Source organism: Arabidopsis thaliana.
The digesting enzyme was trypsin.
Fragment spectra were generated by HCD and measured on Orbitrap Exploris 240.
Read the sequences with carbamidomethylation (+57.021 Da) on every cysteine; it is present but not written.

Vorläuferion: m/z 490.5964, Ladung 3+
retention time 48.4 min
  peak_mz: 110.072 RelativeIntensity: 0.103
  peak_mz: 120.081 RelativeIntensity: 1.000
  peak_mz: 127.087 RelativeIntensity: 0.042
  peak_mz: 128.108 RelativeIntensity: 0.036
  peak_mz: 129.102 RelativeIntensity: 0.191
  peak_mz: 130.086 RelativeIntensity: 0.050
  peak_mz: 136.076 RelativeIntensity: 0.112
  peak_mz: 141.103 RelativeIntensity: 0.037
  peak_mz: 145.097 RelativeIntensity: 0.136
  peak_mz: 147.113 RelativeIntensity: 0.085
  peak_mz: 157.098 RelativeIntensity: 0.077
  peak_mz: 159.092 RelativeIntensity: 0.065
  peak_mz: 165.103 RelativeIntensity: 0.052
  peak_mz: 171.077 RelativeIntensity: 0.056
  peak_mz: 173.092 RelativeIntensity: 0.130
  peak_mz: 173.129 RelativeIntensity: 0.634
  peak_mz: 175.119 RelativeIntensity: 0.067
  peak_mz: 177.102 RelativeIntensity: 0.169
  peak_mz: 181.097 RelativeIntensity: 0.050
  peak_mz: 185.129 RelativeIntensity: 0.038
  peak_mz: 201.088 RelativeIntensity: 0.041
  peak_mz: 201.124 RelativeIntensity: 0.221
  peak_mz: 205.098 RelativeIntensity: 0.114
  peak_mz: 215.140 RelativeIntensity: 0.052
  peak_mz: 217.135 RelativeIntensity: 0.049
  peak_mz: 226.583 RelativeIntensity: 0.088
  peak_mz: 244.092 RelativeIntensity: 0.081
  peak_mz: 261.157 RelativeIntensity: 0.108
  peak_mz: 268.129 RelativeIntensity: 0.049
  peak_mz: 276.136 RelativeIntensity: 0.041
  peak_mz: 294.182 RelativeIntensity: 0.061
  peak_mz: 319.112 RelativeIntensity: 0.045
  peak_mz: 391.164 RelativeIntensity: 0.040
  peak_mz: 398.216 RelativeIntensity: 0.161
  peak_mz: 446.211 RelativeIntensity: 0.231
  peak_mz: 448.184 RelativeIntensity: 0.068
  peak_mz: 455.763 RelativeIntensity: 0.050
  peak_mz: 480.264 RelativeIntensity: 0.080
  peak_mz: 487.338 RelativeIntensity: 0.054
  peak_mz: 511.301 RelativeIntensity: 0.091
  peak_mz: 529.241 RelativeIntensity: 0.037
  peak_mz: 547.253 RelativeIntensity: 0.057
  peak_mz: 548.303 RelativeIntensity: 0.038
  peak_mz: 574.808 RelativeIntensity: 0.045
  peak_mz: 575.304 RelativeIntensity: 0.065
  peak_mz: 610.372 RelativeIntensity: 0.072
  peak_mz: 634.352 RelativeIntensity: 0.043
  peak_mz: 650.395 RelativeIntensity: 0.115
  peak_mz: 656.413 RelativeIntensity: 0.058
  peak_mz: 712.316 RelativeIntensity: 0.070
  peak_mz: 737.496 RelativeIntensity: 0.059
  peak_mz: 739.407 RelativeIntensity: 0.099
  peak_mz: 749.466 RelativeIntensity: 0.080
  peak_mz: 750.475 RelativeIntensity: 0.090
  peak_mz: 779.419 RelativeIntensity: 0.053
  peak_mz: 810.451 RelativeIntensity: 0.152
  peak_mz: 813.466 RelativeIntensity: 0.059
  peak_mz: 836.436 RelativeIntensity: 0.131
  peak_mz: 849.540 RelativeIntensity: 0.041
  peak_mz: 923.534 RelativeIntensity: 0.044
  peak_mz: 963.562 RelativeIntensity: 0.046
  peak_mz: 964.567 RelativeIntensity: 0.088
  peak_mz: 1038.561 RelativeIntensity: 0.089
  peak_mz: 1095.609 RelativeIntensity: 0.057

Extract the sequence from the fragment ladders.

The 3+ precursor at m/z 490.5964 corresponds to a neutral mass of 1468.767 Da.

y ladder from the C-terminus, baseline water + proton = 19.018:
y1 147.113: +128.095 = K
y2 261.157: +114.044 = N
y3 398.216: +137.059 = H
y4 511.301: +113.085 = L/I
y5 610.372: +99.071 = V
y6 739.407: +129.035 = E
y7 810.451: +71.044 = A
y8 923.534: +113.083 = L/I
y9 1038.561: +115.027 = D
Difference between MH+ and the last y ion: 431.21 = a gap of unknown composition

b series, N-terminal end first, starting from the mass of a proton (1.007):
b 157.098: +156.091 = a mass that would fit R, or G + V
b 547.253: +390.155 = a gap of unknown composition

Given the precursor mass, the b ion at 157.098 and the y ion at 1038.561 break bonds that are 275.12 apart: a mass that would fit F + Q, or K + M(+15.99)

Result: (156.091 Da)(275.12 Da)DLAEVLHNK, incomplete where a mass is shown. Leu and Ile weigh the same, so both are written L.

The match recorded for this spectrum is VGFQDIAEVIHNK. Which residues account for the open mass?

156.091 Da is VG, whose residues add up to 156.090.
275.12 Da is FQ, whose residues add up to 275.127.
Total: 1468.767 Da calculated, 1468.767 Da from the precursor.

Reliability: very high, 99%
Explained peaks:
- 147.113: y1 +K
- 261.157: y2 +N
- 398.216: y3 +H
- 511.301: y4 +I
- 610.372: y5 +V
- 739.407: y6 +E
- 810.451: y7 +A
- 923.534: y8 +I
- 1038.561: y9 +D
- 157.098: b2 +VG
- 547.253: b5 +FQD
- 130.086: y1-NH3
- 574.808: y10-H2O++
- 575.304: y10-NH3++
- 529.241: b5-H2O
- 129.102: a2
- 391.164: FQD internal
- 448.184: GFQD internal
- 110.072: imm. H
- 120.081: imm. F